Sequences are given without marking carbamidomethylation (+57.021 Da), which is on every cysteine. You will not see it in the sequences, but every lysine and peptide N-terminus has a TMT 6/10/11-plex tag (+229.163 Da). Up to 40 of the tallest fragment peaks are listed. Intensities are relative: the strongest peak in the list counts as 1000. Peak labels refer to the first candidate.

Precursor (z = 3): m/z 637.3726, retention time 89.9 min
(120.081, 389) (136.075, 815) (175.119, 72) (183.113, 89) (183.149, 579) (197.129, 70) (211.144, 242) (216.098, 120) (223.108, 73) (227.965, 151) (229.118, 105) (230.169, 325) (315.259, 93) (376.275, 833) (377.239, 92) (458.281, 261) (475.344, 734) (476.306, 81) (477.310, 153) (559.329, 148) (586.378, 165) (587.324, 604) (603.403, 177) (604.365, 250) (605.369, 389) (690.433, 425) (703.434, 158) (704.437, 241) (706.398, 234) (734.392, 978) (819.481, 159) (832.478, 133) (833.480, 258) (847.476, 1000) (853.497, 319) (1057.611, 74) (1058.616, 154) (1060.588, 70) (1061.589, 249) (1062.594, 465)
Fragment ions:
847.476 b5
734.392 b4
376.275 y1
136.075 Y immonium
475.344 y2
587.324 b3
183.149 int(LP-28)
690.433 y4
120.081 F immonium
230.169 whole tag
853.497 y5
458.281 b2
211.144 int(LP)
706.398 a4
603.403 y3
586.378 y3-17
819.481 a5
559.329 a3
216.098 int(SQ)
315.259 a1
1057.611 b7
Best match: LDEFLPIYSQVK - 99%
PTMs: only the fixed ones
Calculated mass: 1909.0966 Da
Error: -0.4 ppm
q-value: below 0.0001
Precursor neutral mass: 1909.096 Da
Order not shown by the fragments: L1-D2, P6-I7

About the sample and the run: The biological source of the sample is Drosophila melanogaster. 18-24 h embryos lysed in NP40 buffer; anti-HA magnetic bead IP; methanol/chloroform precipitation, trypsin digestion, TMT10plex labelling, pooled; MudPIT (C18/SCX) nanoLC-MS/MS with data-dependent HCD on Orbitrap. The sample: material: embryos; time: 18-24 h after egg laying; extract: anti-HA immunoprecipitation; mixed conditions: BRWD3-HA IP and Oregon-R control IP, 3 replicates each. Peptides were generated by digestion with trypsin. Acquired on Orbitrap Fusion with HCD.